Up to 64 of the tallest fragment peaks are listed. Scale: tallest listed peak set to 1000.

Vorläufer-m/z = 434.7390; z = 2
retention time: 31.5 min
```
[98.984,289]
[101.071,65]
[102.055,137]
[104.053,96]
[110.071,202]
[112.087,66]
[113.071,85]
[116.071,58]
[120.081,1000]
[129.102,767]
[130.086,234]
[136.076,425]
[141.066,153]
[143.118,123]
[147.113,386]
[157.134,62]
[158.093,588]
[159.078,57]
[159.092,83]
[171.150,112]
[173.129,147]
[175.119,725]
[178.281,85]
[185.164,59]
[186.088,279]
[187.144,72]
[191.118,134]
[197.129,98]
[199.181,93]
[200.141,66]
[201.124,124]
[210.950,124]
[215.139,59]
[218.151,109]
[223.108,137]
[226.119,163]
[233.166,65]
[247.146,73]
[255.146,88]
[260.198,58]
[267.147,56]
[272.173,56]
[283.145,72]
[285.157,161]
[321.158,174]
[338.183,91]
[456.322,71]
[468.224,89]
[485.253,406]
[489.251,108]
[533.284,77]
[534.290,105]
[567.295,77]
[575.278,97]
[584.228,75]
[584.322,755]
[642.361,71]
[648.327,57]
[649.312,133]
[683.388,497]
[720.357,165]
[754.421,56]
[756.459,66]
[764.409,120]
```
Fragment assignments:
175.12 → y1
338.18 → y2
485.25 → y3
584.32 → y4
683.39 → y5
754.42 → y6
186.09 → b2
285.16 → b3
321.16 → y2-NH3
468.22 → y3-NH3
567.30 → y4-NH3
267.15 → b3-H2O
158.09 → a2
247.15 → int. VF
112.09 → imm R-NH3
120.08 → imm F
136.08 → imm Y
What it could be:
- NAVVFYR | 0.99
Formula: C41H61N11O10
Explained intensity: 48%
Backbone bonds with an ion: 6 of 6
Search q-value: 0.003

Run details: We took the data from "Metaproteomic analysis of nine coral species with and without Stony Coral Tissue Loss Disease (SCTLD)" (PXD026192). Conditions of this sample: organism: Pseudodiploria strigosa; material: coral nubbin (tissue with skeleton). Digestion enzyme: trypsin. These spectra were measured on Orbitrap Fusion Lumos.